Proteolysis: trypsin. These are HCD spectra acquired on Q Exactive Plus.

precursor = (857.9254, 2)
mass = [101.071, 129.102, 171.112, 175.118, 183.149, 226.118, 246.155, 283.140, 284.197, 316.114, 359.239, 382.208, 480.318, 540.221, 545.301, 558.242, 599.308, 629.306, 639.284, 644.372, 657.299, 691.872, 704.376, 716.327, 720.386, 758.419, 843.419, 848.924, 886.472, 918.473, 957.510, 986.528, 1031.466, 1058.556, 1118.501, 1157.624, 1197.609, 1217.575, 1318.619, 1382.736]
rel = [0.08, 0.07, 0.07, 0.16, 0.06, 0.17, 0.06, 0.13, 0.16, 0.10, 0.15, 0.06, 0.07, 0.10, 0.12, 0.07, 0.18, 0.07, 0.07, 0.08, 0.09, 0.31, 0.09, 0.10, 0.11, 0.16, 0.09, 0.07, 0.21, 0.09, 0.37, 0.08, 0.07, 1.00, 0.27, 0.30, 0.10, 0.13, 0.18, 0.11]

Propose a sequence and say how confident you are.
#1 SGMGPQVTAQNVADLAR (90%)

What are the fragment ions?
y1 175.118, y2 246.155, y3 359.239, y5 545.301, y6 644.372, y7 758.419, y8 886.472, y9 957.510, y10 1058.556, y11 1157.624, y13 1382.736, y13^2 691.872, y14^2 720.386, b7 657.299, b6-18 540.221, b7-18 639.284, a7 629.306, prec-18^2 848.924, PQ internal 226.118, GPQ internal 283.140, GPQV internal 382.208, immonium Q 101.071
Probable co-eluting peptide: VAILTVSDTVASGGGPDR, 2+, precursor 857.95. Ions: b2 171.112, b3 284.197, y8 716.327, y11 1031.466, y12 1118.501, y13 1217.575, y14 1318.619